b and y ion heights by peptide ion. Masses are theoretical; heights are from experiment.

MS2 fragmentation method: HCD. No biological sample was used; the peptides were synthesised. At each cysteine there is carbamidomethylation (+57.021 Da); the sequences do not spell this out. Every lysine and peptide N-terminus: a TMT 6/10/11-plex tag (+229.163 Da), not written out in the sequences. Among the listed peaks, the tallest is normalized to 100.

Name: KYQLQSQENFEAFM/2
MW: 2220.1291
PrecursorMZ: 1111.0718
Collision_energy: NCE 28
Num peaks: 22
150.058 1 y1
297.127 8 y2
368.164 1 y3
497.206 2 y4
587.428 9 b1
644.275 1 y5
667.895 11 b7++
732.417 19 b8++
750.491 5 b2
789.438 35 b9++
862.972 38 b10++
878.550 7 b3
887.360 1 y7
927.494 95 b11++
963.012 100 b12++
991.634 7 b4
1036.546 27 b13++
1119.693 12 b5
1206.725 4 b6
1334.783 4 b7
1463.826 4 b8
1577.869 2 b9

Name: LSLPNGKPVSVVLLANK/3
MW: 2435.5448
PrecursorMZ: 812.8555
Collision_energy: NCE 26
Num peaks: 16
490.319 33 y2
543.370 67 b3
561.356 67 y3
584.876 100 b7++
674.440 33 y4
682.937 33 b9++
775.987 67 b11++
787.524 33 y5
825.521 67 b12++
842.050 33 y12++
882.063 100 b13++
938.605 67 b14++
947.598 100 y14++
974.124 33 b15++
1047.656 33 y16++
1268.814 33 y10

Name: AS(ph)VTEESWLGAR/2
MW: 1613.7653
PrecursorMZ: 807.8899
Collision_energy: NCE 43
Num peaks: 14
175.119 100 y1
246.156 10 y2
301.207 72 b1
303.178 29 y3
416.262 21 y4
468.206 7 b2
602.341 16 y5
689.373 55 y6
797.364 4 b5
818.416 34 y7
926.407 4 b6
947.458 12 y8
1048.506 17 y9
1147.574 11 y10

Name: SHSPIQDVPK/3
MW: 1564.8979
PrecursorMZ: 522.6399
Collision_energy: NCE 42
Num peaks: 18
227.634 8 b2++
237.168 10 y2++
271.150 16 b3++
317.202 11 b1
319.677 19 b4++
376.219 8 b5++
376.276 28 y1
440.248 3 b6++
454.261 22 b2
473.328 100 y2
497.761 7 b7++
541.293 46 b3
572.397 10 y3
638.346 2 b4
687.424 6 y4
751.430 8 b5
815.482 4 y5
994.516 4 b7